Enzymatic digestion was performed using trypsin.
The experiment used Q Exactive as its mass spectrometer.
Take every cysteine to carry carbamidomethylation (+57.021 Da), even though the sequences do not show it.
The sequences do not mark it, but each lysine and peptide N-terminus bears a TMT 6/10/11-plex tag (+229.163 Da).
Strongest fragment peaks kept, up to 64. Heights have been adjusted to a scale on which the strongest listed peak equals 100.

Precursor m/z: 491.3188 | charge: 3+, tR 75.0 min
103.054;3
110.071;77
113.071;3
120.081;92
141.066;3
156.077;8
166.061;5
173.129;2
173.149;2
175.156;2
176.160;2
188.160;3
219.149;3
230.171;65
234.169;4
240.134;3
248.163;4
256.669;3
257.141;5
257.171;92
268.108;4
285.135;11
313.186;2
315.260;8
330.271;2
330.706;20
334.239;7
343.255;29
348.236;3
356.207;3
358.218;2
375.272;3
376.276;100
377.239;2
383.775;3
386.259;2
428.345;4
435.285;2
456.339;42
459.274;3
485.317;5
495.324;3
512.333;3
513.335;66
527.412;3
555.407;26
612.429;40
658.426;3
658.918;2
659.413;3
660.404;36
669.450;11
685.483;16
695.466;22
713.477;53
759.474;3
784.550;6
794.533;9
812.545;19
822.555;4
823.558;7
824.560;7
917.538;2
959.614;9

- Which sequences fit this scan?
  LLVGTVFHK (confidence 0.99)

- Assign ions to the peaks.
  immonium H 110.071, immonium F 120.081, whole tag 230.171, internal-FH-CO 257.141, y2++ 257.171, internal-FH 285.135, a1 315.260, y3++ 330.706, b1 343.255, y1 376.276, y8+++ 377.239, a2 428.345, b2 456.339, y6++ 459.274, precursor-H2O+++ 485.317, y2-H2O 495.324, y2 513.335, a3 527.412, b3 555.407, b4 612.429, y3 660.404, a5 685.483, b5-H2O 695.466, b5 713.477, y4 759.474, a6 784.550, b6-H2O 794.533, b6 812.545, y6 917.538, b7 959.614